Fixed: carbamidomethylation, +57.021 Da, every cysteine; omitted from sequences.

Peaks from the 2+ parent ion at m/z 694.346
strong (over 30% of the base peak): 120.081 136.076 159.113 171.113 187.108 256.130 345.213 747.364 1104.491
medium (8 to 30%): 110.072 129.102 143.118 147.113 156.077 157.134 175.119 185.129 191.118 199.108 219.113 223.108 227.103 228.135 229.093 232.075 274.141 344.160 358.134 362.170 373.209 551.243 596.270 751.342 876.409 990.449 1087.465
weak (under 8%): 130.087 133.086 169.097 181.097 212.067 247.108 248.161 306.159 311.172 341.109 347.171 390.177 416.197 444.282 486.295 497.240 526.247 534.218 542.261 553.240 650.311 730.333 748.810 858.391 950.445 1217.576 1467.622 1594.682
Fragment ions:
175.119,y(1)
306.159,y(2)
551.243,y(4)
650.311,y(5)
747.364,y(6)
876.409,y(7)
990.449,y(8)
1104.491,y(9)
1217.576,y(10)
171.113,b(2)
534.218,y(4)-NH3
730.333,y(6)-NH3
858.391,y(7)-H2O
1087.465,y(9)-NH3
143.118,a(2)
311.172,internal PVN
358.134,internal NNE
Best candidate: VAINNEPVNMMR
Confidence: 0.99
Mods: none | Calculated mass: 1386.6748 Da | Intensity explained: 33% | Residues the ladder does not order: V1-A2, N9-M10

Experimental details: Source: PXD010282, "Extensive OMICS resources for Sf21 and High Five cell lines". Species in the dataset: Spodoptera frugiperda and Trichoplusia ni. Recorded for this sample: strain: Sf21; material: cells; extract: tryptic peptides, high pH reversed-phase prefractionated; method: MaxQuant Andromeda peak list, HCD FTMS. The proteins had been digested by trypsin. Fragment peaks have been charge-reduced to 1+ wherever their charge could be determined.